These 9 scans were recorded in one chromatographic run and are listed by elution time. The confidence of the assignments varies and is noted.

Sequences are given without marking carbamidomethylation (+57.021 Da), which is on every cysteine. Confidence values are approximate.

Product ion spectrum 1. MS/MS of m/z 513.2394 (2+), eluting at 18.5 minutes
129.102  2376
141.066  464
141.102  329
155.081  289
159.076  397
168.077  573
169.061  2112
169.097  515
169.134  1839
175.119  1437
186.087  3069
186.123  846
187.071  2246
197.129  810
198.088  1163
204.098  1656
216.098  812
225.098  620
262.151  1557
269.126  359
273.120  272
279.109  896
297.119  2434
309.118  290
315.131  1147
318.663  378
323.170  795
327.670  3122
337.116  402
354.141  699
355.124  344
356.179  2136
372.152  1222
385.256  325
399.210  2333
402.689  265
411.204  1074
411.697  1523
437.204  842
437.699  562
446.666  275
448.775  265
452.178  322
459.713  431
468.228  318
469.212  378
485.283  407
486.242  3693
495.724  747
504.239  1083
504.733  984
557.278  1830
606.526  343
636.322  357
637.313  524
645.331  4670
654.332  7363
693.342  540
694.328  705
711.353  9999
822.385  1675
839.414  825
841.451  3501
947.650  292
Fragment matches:
y1+: 175.119
y2+: 262.151
y3+: 399.210
y4+: 486.242
y5+: 557.278
y6+: 654.332
y6++: 327.670
y7+: 711.353
y7++: 356.179
y8+: 839.414
b2+: 187.071
b3+: 315.131
b4+: 372.152
y4-H2O+: 468.228
y6-H2O+: 636.322
y6-H2O++: 318.663
y7-H2O+: 693.342
y7-NH3+: 694.328
y8-NH3+: 822.385
y8-H2O++: 411.204
y8-NH3++: 411.697
b2-H2O+: 169.061
b3-H2O+: 297.119
b4-H2O+: 354.141
b4-NH3+: 355.124
b5-NH3+: 452.178
a2+: 159.076
parent-H2O++: 504.239
parent-NH3++: 504.733
int. PA-CO: 141.102
int. GP: 155.081
int. PA: 169.097
int. QG: 186.087
int. SQ-H2O: 198.088
int. SQ: 216.098
int. SH: 225.098
int. SQG: 273.120
Top hit: (+27.99)-ASQGPASHSR [0.80] or AS(+27.99)QGPASHSR [0.10]
Localization is not certain.

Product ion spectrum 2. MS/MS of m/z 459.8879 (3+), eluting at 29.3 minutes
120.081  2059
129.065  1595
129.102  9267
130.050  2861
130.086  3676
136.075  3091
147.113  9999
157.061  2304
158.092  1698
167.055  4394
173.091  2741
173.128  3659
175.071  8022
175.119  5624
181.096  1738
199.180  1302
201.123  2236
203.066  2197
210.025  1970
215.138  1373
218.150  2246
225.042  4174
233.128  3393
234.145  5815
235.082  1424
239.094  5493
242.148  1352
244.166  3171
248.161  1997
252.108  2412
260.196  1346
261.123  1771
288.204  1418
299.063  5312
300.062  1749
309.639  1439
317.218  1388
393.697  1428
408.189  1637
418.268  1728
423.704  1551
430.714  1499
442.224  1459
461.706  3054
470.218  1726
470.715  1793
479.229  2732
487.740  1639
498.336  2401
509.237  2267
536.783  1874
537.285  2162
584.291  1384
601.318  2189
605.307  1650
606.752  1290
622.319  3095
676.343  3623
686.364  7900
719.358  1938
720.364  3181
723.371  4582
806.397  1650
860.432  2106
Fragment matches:
y1+: 147.113
y2+: 248.161
y3+: 408.189
y4+: 509.237
y5+: 622.319
y6+: 723.371
y7+: 860.432
y7++: 430.714
y8++: 487.740
b2+: 203.066
y1-H2O+: 129.102
y1-NH3+: 130.086
y8-NH3++: 479.229
a2+: 175.071
Top hit: DSTVNHTLTCTK selected as M+1 [0.99]

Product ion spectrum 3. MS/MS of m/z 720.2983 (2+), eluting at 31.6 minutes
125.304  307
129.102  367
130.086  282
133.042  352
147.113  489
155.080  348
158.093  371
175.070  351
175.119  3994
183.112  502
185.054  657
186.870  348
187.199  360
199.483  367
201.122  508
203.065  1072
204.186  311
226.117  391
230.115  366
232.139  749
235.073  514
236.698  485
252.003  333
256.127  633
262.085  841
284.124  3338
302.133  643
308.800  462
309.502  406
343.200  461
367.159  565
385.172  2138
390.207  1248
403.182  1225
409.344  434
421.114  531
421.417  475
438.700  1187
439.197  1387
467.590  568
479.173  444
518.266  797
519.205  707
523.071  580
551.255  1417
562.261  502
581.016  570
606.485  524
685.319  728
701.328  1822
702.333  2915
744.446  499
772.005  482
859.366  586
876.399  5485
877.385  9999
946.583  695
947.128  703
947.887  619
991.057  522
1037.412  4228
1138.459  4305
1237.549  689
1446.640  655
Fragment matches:
y1+: 175.119
y2+: 232.139
y4+: 390.207
y8+: 877.385
y8++: 439.197
y9+: 1037.412
y9++: 519.205
y10+: 1138.459
y11+: 1237.549
b2+: 203.065
b3+: 302.133
b4+: 403.182
y1-NH3+: 158.093
y8-H2O+: 859.366
b2-H2O+: 185.054
b3-H2O+: 284.124
b4-H2O+: 385.172
a2+: 175.070
int. VT-H2O: 183.112
int. VT: 201.122
int. TC: 262.085
Imm-C(cam): 133.042
Top hit: DSVTCPTCQ(+0.98)GTGR [0.55]

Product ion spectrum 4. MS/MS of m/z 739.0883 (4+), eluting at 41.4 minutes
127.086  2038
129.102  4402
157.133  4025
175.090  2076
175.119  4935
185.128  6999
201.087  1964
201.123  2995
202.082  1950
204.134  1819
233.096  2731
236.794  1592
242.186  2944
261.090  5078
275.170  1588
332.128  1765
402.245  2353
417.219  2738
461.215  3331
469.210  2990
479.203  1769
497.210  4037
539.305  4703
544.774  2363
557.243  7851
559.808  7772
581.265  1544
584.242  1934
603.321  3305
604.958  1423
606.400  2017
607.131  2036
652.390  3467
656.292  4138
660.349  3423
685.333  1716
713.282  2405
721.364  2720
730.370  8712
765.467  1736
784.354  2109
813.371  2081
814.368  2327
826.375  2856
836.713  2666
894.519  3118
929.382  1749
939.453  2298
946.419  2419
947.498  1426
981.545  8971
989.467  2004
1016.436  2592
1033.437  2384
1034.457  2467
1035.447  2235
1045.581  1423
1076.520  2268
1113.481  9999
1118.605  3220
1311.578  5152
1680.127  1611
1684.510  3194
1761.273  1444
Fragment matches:
y1+: 175.119
y3+: 417.219
y5+: 685.333
y6+: 814.368
y7+: 929.382
y8+: 1016.436
y9+: 1113.481
y9++: 557.243
y11+: 1311.578
y11++: 656.292
y14++: 813.371
y16++: 946.419
y23+++: 836.713
b2+: 185.128
a2+: 157.133
int. AME: 332.128
Top hit: IAMEASTNSGVHEAKDPTPSDEMHNQR selected as M+1 [0.90]

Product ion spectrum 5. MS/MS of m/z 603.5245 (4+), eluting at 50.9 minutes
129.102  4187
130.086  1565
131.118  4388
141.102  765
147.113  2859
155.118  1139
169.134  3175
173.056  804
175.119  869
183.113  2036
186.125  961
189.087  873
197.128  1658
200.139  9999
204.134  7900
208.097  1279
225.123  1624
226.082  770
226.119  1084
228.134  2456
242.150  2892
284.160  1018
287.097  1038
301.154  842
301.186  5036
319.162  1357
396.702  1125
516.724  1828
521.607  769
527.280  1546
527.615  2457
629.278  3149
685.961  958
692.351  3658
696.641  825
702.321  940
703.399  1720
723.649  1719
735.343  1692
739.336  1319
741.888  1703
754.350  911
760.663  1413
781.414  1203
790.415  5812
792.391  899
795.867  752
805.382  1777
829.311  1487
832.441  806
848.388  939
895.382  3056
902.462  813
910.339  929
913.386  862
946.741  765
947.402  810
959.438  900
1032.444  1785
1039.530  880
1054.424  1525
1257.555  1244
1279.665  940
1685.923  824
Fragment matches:
y1+: 147.113
y2+: 204.134
y3+: 319.162
y8+: 895.382
y9+: 1032.444
y9++: 516.724
y11+: 1257.555
y11++: 629.278
y19+++: 723.649
b2+: 242.150
y1-H2O+: 129.102
y1-NH3+: 130.086
y2-H2O+: 186.125
y3-H2O+: 301.154
b2-NH3+: 225.123
int. NGD: 287.097
Top hit: LQNGDLDHM(+15.99)IPQHCSSELDGK selected as M+1 [0.80]

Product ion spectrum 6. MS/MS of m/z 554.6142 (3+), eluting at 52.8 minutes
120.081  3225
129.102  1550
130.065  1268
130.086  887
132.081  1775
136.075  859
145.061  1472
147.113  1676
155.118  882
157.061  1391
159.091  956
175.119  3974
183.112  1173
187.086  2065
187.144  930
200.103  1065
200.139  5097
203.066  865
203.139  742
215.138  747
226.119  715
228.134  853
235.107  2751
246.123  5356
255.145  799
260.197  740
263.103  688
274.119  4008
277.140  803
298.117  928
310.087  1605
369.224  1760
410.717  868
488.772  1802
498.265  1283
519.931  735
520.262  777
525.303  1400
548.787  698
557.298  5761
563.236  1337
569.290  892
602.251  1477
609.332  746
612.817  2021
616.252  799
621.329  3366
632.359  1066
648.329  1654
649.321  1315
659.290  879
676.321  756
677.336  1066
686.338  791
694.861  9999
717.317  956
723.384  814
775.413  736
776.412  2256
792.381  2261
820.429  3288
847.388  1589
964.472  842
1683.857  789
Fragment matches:
y1+: 175.119
y4+: 498.265
y7+: 723.384
y8+: 820.429
y8++: 410.717
y9++: 488.772
y10++: 557.298
y11++: 621.329
y12++: 694.861
b2+: 274.119
y10-NH3++: 548.787
y11-NH3++: 612.817
y12-NH3++: 686.338
a2+: 246.123
int. PGA: 226.119
int. FQHR: 569.290
Imm-F: 120.081
Imm-W: 159.091
Top hit: SWFQHRPPGAPPER [0.99]

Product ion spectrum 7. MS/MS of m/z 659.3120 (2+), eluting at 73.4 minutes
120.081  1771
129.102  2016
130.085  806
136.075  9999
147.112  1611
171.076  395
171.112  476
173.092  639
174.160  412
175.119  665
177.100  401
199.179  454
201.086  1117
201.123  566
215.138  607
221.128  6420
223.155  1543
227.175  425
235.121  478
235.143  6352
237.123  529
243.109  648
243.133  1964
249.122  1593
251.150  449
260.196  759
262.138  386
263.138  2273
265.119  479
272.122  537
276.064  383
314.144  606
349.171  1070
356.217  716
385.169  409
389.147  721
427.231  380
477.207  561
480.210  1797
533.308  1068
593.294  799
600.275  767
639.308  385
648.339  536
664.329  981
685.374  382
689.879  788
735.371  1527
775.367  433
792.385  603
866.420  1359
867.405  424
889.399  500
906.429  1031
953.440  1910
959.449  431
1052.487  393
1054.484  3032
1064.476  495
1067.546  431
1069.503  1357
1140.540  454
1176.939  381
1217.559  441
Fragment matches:
y1+: 147.112
y2+: 262.138
y3+: 349.171
y4+: 480.210
y5+: 593.294
y6+: 664.329
y7+: 792.385
y8+: 906.429
y9+: 1069.503
b2+: 249.122
y1-H2O+: 129.102
y1-NH3+: 130.085
y7-NH3+: 775.367
y8-NH3+: 889.399
y10-NH3++: 600.275
a2+: 221.128
int. NQ: 243.109
int. NQA: 314.144
int. NQAI: 427.231
int. YNQA: 477.207
Imm-F: 120.081
Imm-Y: 136.075
Top hit: TFYNQAIMSS(+27.99)K [0.80] or TFYNQAIMS(+27.99)SK [0.05]
Localization is not certain.

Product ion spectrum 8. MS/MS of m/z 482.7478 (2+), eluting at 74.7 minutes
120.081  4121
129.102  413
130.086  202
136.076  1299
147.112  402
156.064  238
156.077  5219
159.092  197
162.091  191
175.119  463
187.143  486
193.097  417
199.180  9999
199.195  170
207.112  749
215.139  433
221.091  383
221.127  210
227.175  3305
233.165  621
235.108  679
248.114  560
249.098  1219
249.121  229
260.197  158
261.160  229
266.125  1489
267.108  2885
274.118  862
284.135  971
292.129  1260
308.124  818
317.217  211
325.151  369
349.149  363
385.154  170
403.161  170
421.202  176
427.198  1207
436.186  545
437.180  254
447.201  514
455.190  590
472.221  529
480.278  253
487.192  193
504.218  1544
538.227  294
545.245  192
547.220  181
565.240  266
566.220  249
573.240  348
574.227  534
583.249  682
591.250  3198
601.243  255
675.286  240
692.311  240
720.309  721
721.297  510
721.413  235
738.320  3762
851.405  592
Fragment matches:
y1+: 156.077
y2+: 284.135
y3+: 447.201
y4+: 504.218
y5+: 591.250
y6+: 738.320
y7+: 851.405
b2+: 227.175
y2-H2O+: 266.125
y2-NH3+: 267.108
y4-NH3+: 487.192
y5-H2O+: 573.240
y5-NH3+: 574.227
y6-H2O+: 720.309
y6-NH3+: 721.297
a2+: 199.180
int. GY-CO: 193.097
int. FS-CO: 207.112
int. GY: 221.091
int. LF-CO: 233.165
int. FS: 235.108
int. LF: 261.160
int. YQ: 292.129
int. SGY: 308.124
int. GYQ: 349.149
int. FSGY: 455.190
Imm-F: 120.081
Imm-Y: 136.076
Top hit: LLFSGYQH [0.99]

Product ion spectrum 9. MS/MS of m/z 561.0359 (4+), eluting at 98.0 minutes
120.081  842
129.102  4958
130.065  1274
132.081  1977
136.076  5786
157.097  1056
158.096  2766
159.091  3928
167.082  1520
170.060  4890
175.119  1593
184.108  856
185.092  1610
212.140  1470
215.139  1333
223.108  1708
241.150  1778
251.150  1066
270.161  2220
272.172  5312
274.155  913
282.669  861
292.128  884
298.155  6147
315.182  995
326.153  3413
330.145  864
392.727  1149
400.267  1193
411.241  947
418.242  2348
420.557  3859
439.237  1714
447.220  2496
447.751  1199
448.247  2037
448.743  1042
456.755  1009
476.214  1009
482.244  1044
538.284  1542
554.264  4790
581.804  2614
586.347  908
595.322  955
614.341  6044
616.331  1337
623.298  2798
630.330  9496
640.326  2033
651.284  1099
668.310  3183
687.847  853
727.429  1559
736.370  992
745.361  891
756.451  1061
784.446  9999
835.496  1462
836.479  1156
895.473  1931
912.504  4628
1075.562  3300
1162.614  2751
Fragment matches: -
Top hit: unassigned

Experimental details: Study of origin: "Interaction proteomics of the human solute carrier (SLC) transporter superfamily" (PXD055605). Material from Homo sapiens was analysed. Doxycycline-induced (1 µg/mL, 24 h) tagged SLC in HEK 293 cells; NP-40 lysis, StrepTactin pulldown, SDS elution, SP3 trypsin/Lys-C digestion, C18 stage-tip; label-free nano-LC-MS/MS on Q Exactive with 50 cm C18 column. Protease for the digest: trypsin. Spectra from Q Exactive, fragmentation method HCD.